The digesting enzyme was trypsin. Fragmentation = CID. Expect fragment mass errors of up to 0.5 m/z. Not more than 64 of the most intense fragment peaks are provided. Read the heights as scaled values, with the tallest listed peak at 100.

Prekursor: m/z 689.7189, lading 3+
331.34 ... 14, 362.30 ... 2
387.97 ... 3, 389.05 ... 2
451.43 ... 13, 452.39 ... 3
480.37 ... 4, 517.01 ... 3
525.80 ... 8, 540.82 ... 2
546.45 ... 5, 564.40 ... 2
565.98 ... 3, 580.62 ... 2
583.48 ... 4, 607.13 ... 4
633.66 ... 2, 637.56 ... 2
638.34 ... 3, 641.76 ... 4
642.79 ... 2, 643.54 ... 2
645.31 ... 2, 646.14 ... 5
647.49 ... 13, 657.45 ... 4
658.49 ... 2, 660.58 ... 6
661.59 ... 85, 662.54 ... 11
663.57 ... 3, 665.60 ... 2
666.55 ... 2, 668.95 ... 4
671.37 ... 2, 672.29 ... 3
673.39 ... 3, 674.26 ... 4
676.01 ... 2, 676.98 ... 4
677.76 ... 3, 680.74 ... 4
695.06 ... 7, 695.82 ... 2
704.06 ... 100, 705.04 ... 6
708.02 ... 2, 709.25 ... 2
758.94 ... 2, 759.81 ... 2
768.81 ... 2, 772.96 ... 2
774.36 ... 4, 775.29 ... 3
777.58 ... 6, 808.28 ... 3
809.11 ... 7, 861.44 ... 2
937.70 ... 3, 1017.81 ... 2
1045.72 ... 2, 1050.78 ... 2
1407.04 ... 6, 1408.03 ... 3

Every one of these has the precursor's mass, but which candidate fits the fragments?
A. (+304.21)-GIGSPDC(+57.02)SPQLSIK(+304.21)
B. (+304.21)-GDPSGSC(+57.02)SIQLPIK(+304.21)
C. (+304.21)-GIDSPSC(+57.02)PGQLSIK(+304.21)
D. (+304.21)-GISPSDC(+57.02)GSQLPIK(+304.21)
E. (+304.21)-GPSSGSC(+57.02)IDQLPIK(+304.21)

Candidate E.

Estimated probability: 99%
Annotated peaks:
331.34 → y3^2
362.30 → b1
387.97 → y4^2
451.43 → y1
452.39 → y1 13C
525.80 → b8^2
546.45 → b3
565.98 → y7^2
583.48 → b9^2
646.14 → y8^2
647.49 → b10^2
661.59 → y3
704.06 → b11^2
777.58 → b6
809.11 → b13^2
937.70 → b7
1017.81 → y6